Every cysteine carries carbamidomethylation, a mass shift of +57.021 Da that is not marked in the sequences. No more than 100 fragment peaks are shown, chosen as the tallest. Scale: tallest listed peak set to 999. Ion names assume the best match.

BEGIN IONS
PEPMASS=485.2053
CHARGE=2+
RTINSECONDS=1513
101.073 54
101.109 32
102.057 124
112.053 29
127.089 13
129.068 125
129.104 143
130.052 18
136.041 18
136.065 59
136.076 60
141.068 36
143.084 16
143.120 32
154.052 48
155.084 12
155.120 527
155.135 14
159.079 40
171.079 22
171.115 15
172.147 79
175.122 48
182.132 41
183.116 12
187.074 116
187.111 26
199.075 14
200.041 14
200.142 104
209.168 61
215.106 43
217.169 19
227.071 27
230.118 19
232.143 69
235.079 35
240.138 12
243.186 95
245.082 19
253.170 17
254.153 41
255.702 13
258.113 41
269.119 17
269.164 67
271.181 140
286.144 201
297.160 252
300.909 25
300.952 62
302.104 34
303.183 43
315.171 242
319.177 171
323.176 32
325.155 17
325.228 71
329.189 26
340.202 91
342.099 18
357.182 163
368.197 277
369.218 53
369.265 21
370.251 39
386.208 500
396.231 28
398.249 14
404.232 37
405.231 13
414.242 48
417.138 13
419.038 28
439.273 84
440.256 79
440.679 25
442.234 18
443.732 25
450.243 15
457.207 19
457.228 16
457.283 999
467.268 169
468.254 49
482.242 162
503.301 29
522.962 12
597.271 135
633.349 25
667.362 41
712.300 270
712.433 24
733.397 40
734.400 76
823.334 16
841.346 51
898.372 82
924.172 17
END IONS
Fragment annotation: a(2) 101.073 | Imm-E 102.057 | b(2) 129.068 | Imm-Y 136.076 | y(1) 175.122 | a(3) 230.118 | y(2) 232.143 | b(3) 258.113 | y(3) 319.177 | y(8)-H2O++ 440.679 | y(4) 482.242 | y(5) 597.271 | y(6) 712.300 | y(7)-H2O 823.334 | y(7) 841.346 | y(8) 898.372
Putative IDs:
1) AGEDDYSGR [99%]
Formula: C38H56N12O18 | Intensity explained: 19% | Cleavages seen: 8 of 8 | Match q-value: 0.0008 | Protein: Thioredoxin reductase (trxB, A0A1D2LGG2) | Location: 123-131 | Precursor neutral mass: 968.396 Da | Peptide ends: one end was not made by the enzyme | Residues the ladder does not order: none

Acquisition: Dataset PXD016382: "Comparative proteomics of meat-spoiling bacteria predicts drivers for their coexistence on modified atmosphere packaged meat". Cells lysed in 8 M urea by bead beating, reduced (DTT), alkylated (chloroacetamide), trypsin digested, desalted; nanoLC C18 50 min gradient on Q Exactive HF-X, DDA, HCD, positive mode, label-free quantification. Experimental condition: material: bacterial cells; medium: meat simulation medium; time: exponential growth phase. Proteins were digested with trypsin. The instrument was Q Exactive HF-X, and the fragmentation method was HCD.